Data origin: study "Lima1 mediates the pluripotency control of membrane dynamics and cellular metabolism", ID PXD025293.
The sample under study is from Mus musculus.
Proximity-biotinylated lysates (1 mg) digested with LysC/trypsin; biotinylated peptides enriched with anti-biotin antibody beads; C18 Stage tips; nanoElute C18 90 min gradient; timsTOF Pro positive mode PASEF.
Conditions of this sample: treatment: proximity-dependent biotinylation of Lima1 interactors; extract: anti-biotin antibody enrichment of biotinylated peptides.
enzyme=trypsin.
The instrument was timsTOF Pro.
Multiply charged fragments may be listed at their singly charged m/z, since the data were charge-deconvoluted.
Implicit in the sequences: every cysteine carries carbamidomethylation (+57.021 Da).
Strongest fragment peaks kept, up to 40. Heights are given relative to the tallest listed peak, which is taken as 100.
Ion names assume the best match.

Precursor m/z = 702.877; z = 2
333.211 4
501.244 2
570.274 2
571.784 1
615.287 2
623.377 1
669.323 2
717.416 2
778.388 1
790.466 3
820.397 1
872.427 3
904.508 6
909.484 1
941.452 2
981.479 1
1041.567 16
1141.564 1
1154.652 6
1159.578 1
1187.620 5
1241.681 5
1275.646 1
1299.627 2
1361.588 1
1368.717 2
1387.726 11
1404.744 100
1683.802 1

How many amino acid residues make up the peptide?
13 residues in total.

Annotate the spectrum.
y3 333.211 | b4 501.244 | b5 615.287 | y8 790.466 | b8 872.427 | y9 904.508 | b9-H2O 941.452 | y10 1041.567 | b11-H2O 1141.564 | y11 1154.652 | b11 1159.578 | y12 1241.681 | precursor 1404.744

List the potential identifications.
YSIHNSGISISVK - very high

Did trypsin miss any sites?
It has none.